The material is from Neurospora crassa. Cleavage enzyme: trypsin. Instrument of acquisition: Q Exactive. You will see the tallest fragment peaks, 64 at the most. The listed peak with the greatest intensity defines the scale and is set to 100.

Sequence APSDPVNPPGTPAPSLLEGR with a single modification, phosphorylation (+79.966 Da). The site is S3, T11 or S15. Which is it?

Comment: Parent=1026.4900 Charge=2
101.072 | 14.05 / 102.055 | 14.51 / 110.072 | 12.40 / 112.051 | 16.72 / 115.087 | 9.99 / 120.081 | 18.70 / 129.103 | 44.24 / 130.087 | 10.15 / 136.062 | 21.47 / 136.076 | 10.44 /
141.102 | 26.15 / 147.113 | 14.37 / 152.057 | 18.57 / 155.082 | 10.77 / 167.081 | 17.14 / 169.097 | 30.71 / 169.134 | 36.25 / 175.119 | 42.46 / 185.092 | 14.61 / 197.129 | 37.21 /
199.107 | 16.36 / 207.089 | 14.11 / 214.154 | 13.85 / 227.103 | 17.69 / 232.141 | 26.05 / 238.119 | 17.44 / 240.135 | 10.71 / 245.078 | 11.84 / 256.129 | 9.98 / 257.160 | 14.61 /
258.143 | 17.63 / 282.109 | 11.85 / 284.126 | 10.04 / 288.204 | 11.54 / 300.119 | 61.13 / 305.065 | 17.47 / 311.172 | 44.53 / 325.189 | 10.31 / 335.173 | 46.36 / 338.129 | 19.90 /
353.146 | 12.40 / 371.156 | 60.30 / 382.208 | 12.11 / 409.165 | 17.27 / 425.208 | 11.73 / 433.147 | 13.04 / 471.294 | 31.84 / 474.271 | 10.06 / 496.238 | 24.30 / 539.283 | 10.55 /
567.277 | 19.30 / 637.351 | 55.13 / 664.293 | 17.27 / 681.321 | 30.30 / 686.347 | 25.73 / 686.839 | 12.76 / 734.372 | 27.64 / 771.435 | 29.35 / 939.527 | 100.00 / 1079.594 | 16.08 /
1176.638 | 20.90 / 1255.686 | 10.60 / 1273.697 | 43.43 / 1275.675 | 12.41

With the modification at T11, the peptide reads APSDPVNPPGT[Phospho]PAPSLLEGR. Ion evidence (y7 at 771.435 and y9 at 939.527) fits T11, not S15. T11 fits b4 at 371.156, b6 at 567.277 and b7 at 681.321; the alternative, S3, fails to.

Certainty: 99%
Explained peaks: immonium E (102.06), a2 (141.10), int PG (155.08), int PS-H2O (167.08), b2 (169.10), int PV-CO (169.13), y1 (175.12), int PS (185.09), int PV (197.13), y2 (232.14), b3-H2O (238.12), b3 (256.13), int PSD-H2O (282.11), int PSD (300.12), int PVN (311.17), b4-H2O (353.15), b4 (371.16), int PPGT[Phospho] (433.15), y4 (474.27), int PSDPV (496.24), a6 (539.28), b6 (567.28), y13-H3PO4++ (637.35), b7-NH3 (664.29), b7 (681.32), y7 (771.44), y9 (939.53), y11-H3PO4 (1079.59), y12-H3PO4 (1176.64), y13-H3PO4 (1273.70)